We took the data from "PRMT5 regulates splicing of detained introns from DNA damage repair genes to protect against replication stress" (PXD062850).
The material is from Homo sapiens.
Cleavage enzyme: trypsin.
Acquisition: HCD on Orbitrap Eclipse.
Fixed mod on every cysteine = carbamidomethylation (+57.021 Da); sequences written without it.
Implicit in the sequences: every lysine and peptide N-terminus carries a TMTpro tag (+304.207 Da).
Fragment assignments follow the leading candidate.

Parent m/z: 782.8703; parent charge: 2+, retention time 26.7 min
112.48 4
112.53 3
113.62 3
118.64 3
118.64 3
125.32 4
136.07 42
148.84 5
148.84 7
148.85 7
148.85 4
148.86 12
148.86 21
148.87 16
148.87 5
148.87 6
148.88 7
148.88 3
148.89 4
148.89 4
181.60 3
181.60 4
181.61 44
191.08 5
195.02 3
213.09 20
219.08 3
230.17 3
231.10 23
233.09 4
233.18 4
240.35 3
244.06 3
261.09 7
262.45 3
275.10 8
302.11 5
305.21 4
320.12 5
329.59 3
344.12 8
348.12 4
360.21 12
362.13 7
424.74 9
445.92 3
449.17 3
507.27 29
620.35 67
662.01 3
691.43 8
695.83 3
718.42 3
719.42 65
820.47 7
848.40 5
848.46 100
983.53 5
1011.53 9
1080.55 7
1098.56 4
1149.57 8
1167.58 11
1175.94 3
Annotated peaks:
mz,ion
136.07,imm. Y
191.08,internal-SM-CO
219.08,internal-SM
231.10,y2-H2O
233.09,internal-ME-CO
261.09,internal-ME
305.21,cleaved tag
348.12,internal-SME
362.13,y3-H2O
449.17,y4-H2O
507.27,b2
620.35,b3
691.43,a4
719.42,b4
820.47,a5
848.46,b5
983.53,a6
1011.53,b6
1080.55,b7-H2O
1098.56,b7
1167.58,b8-H2O
Candidate: SDLVEYSSMET
P(correct): 99%
Modifications: only the fixed ones
Precursor mass error: -2.5 ppm
Matched intensity: 59%
Bonds covered: 6 of 10
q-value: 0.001
Protein: Mitochondrial Rho GTPase 1 (RHOT1, Q8IXI2)
Taxon: Homo sapiens
Neutral mass: 1563.726 Da
Peptide ends: one end was not made by the enzyme
Residues whose order the peaks leave open: S1-D2, S8-T11